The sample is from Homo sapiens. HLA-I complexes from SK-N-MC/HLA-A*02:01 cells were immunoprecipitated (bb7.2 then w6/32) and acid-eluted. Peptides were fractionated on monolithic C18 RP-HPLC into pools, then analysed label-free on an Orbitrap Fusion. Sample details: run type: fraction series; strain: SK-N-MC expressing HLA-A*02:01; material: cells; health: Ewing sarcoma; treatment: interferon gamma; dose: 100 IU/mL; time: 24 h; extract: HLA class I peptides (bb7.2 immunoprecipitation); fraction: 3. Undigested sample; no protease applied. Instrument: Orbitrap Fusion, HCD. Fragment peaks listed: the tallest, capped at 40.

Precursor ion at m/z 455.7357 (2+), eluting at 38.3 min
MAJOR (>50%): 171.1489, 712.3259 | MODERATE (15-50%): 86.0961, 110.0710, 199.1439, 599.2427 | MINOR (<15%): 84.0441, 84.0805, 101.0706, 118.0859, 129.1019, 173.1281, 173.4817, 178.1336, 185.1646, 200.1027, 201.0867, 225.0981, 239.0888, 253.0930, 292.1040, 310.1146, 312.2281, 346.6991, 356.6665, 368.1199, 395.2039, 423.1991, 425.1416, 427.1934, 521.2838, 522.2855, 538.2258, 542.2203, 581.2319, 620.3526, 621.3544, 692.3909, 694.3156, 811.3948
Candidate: VVIGDHDGV 0.99
Chemical formula: C39H63N11O14
Calculated mass: 909.4556 Da
Precursor mass error: +1.4 ppm
Explained intensity: 79%
Protein match: BBSome complex member BBS7 (BBS7, Q8IWZ6)
Organism: Homo sapiens
Order not shown by the fragments: H6-G8
Peak identities: {"L/I immonium": 86.10, "H immonium": 110.07, "y1+": 118.09, "a2+": 171.15, "b2+": 199.14, "int. DH-CO": 225.10, "int. DH": 253.09, "int. GDH": 310.11, "b3+": 312.23, "y7++": 356.67, "int. DHD": 368.12, "int. IGDH": 423.20, "int. GDHD": 425.14, "y4+": 427.19, "y5+": 542.22, "y6-H2O+": 581.23, "y6+": 599.24, "y7-H2O+": 694.32, "y7+": 712.33, "y8+": 811.39}